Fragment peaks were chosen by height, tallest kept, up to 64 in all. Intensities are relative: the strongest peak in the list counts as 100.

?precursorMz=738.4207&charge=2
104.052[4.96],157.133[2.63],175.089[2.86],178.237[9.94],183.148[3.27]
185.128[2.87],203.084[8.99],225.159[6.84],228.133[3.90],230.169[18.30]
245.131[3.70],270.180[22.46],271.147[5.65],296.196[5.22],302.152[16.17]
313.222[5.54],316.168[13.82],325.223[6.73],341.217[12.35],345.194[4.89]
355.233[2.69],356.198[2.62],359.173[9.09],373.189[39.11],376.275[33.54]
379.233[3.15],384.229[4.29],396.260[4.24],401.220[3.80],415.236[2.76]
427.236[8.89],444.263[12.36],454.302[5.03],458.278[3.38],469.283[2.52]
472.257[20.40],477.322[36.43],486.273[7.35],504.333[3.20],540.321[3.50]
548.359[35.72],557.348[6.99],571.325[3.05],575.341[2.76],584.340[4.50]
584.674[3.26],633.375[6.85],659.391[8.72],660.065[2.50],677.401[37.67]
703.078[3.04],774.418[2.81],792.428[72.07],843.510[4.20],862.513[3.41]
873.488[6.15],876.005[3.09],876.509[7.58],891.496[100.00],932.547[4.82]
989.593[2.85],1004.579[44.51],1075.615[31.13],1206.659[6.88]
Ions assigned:
y1	376.28
y2	477.32
y3	548.36
y4	677.40
y5	792.43
y6	891.50
y7	1004.58
y8	1075.62
y9	1206.66
b3	270.18
b4	401.22
b5	472.26
y4-H2O	659.39
y5-H2O	774.42
y6-H2O	873.49
a5	444.26
AI-CO internal	157.13
MA-CO internal	175.09
AI internal	185.13
MA internal	203.08
LM internal	245.13
GLM internal	302.15
LMA internal	316.17
GLMA internal	373.19
MAIV internal	415.24
M immonium	104.05
tag ion	230.17
Possible sequences: {"VGLMAIVDEATK(+229.16)": 0.99}
Modified residues: a TMT 6/10/11-plex tag on K12; Molecular formula: C62[13C]4H115N14[15N]O20S; Calculated mass: 1474.8268 Da; Error: +0.0 ppm; Share of listed intensity explained: 76%; Bonds covered: 9 of 11; Organism: Felis catus; Measured neutral mass: 1474.827 Da; Stretches of unproven order: V1-L3

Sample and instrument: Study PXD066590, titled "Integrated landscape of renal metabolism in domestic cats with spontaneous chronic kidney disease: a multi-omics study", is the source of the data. The sample analysed here came from Felis catus. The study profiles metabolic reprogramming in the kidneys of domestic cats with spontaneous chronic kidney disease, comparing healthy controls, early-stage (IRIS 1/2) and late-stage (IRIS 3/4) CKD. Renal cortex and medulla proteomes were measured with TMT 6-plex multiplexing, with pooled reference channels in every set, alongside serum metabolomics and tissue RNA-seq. Proteins were subjected to digestion with trypsin. Measurements were performed with Orbitrap Fusion Lumos as the instrument.